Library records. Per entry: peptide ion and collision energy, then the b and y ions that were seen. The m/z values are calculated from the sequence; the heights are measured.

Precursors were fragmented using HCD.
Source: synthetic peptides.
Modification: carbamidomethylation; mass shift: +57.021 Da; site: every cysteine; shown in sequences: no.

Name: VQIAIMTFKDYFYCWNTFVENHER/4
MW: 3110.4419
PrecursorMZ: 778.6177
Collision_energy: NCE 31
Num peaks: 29
175.119 24 y1
228.134 100 b2
304.162 14 y2
341.218 32 b3
412.255 33 b4
441.220 11 y3
465.725 12 y7^2
516.249 12 y8^2
525.340 9 b5
555.263 34 y4
573.270 12 y9^2
666.310 21 y10^2
684.306 52 y5
746.325 24 y11^2
783.374 54 y6
819.364 12 y18^3
827.857 14 y12^2
863.044 9 y19^3
900.739 13 y20^3
901.391 36 y13^2
924.418 15 y21^3
930.443 45 y7
962.112 11 y22^3
1031.490 38 y8
1104.484 12 y16^2
1145.533 46 y9
1228.542 11 y18^2
1294.062 8 y19^2
1331.613 24 y10

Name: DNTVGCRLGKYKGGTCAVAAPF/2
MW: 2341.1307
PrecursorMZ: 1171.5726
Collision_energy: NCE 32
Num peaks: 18
230.077 5 b2
263.139 37 y2
331.125 10 b3
334.176 5 y3
632.809 2 b11^2
803.346 6 b7
884.417 5 b16^2
916.431 6 b8
919.935 22 b17^2
969.470 42 b18^2
973.452 7 b9
1004.988 37 b19^2
1040.507 100 b20^2
1089.033 6 b21^2
1101.547 7 b10
1114.059 4 y21^2
1264.610 5 b11
1392.705 4 b12

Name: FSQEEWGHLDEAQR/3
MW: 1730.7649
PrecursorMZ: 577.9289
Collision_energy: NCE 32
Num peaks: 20
175.119 61 y1
235.108 56 b2
303.178 13 y2
363.166 5 b3
374.215 29 y3
434.717 46 y7^2
463.228 56 y8^2
492.209 9 b4
503.257 54 y4
556.268 71 y9^2
618.284 66 y5
620.789 37 y10^2
685.310 78 y11^2
731.368 65 y6
749.339 33 y12^2
792.856 100 y13^2
868.427 28 y7
925.449 62 y8
1111.528 21 y9
1240.571 10 y10

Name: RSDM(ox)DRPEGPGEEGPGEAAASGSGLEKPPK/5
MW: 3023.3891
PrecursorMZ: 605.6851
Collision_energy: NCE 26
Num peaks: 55
147.113 2 y1
171.113 1 y3^2
235.160 1 y4^2
244.166 4 y2
341.218 26 y3
354.154 1 b9^3
356.224 1 y6^2
359.167 4 b3
381.212 1 y12^3
384.734 3 y7^2
386.505 1 b10^3
389.169 3 b6^2
404.891 1 y13^3
405.512 2 b11^3
428.250 4 y8^2
448.526 7 b12^3
456.761 10 y9^2
469.313 6 y4
491.541 3 b13^3
499.263 91 y16^3
500.277 32 y10^2
502.217 11 b8^2
510.548 3 b14^3
518.270 24 y17^3
530.727 38 b9^2
535.796 37 y11^2
542.899 1 b15^3
561.906 2 b16^3
571.314 42 y12^2
579.254 2 b10^2
598.356 7 y5
604.920 3 b17^3
606.833 56 y13^2
607.765 42 b11^2
621.230 3 b5
628.599 1 b18^3
671.354 17 y14^2
672.286 82 b12^2
699.865 36 y15^2
711.440 2 y6
736.807 45 b13^2
748.391 43 y16^2
765.318 100 b14^2
768.461 6 y7
776.902 23 y17^2
841.423 5 y18^2
842.355 14 b16^2
855.493 2 y8
906.876 10 b17^2
912.515 5 y9
942.395 3 b18^2
999.547 5 y10
1003.426 1 b8
1070.584 3 y11
1141.621 2 y12

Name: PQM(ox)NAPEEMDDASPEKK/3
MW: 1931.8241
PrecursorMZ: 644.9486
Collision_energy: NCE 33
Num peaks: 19
147.113 20 y1
226.119 20 b2
251.155 14 y4^2
275.208 21 y2
373.154 13 b3
487.197 30 b4
501.303 49 y4
510.737 13 y9^2
558.234 100 b5
575.258 8 y10^2
588.335 24 y5
659.372 28 y6
688.306 18 y12^2
774.399 39 y7
784.329 21 b7
889.426 60 y8
913.372 24 b8
1020.467 32 y9
1149.509 11 y10

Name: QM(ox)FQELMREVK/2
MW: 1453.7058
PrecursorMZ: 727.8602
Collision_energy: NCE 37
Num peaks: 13
147.113 100 y1
246.181 66 y2
276.101 16 b2
375.224 7 y3
423.170 33 b3
531.325 49 y4
662.365 20 y5
775.449 22 y6
904.492 40 y7
1032.551 24 y8
1080.496 29 b8
1179.619 54 y9
1209.539 6 b9

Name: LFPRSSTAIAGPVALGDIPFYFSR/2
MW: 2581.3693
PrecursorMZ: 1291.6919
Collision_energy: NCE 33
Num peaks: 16
175.119 9 y1
409.219 4 y3
514.314 7 b4
572.283 3 y4
816.404 20 y6
929.488 100 y7
973.547 7 b9
1044.584 7 b10
1161.616 8 y22^2
1285.658 3 y11
1481.779 8 y13
1538.800 8 y14
1609.837 6 y15
1653.896 52 b17
1766.980 6 b18
1793.958 3 y17